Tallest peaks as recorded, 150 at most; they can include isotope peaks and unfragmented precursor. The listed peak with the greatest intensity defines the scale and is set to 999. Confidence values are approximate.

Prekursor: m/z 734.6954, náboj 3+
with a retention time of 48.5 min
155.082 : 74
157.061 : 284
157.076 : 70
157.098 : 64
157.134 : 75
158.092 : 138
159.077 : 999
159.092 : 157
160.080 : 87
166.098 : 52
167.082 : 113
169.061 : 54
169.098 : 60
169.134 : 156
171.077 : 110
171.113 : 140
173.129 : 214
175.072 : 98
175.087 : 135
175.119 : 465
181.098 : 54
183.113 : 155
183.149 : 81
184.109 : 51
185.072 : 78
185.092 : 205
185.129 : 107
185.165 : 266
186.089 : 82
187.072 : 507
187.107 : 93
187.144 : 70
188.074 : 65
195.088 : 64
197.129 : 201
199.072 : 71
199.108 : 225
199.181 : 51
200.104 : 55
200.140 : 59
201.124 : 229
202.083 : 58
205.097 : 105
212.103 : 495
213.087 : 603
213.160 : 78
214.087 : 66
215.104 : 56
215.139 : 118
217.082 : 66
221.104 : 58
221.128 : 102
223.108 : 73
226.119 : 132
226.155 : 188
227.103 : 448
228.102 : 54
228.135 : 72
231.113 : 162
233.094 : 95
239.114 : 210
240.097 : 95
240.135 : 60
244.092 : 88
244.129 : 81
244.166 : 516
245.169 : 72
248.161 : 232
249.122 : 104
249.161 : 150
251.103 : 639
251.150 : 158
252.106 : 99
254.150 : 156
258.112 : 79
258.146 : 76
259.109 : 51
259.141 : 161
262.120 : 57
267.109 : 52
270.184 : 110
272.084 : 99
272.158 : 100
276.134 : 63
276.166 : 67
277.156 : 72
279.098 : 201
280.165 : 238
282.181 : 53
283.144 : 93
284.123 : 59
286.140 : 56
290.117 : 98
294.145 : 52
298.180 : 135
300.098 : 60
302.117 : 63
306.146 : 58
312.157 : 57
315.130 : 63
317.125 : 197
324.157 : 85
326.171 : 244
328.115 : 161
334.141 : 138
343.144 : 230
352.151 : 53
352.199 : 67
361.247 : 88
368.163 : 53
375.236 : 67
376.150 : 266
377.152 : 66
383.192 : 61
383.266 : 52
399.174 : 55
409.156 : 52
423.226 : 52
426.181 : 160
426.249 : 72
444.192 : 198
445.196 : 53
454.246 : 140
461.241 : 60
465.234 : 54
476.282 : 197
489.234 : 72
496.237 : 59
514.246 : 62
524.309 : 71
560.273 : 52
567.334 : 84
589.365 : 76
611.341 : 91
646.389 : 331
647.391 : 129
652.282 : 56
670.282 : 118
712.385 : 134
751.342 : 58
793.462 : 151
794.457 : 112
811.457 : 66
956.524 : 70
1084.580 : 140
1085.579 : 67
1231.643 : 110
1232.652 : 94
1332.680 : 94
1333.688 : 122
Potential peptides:
- DAGGSMTIHTFGAYFGLTVTR: very strong, 99%
Modified residues: none
Chemical formula: C98H148N26O30S
Mass error: +3.1 ppm
Bonds covered: 13 of 20
Protein: Ammonium transporter Rh type C (RHCG, Q9UBD6)
Protein positions: 177-197
Taxon: Homo sapiens
Residues whose order the peaks leave open: D1-A2, G4-H9, G12-A13
Ion assignments: y1 (175.119), y2 (276.166), y3 (375.236), y4 (476.282), y5 (589.365), y6 (646.389), y7 (793.462), y8 (956.524), y10 (1084.580), y11 (1231.643), y12 (1332.680), b2 (187.072), b3 (244.092), y1-NH3 (158.092), y2-NH3 (259.141), b2-H2O (169.061), a2 (159.077), internal AGG (186.089), internal GGS (202.083), internal GLT-H2O (254.150), internal GLT (272.158), internal FGA (276.134), internal TFG (306.146), internal TIH (352.199), internal YFG (368.163), internal GSMT (377.152), a2 isotope (160.080), b2 isotope (188.074), y6 isotope (647.391), y10 isotope (1085.579), y11 isotope (1232.652), y12 isotope (1333.688)

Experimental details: Sample source (organism): Homo sapiens. Enzyme used for proteolysis: trypsin. Peptide fragmentation: HCD.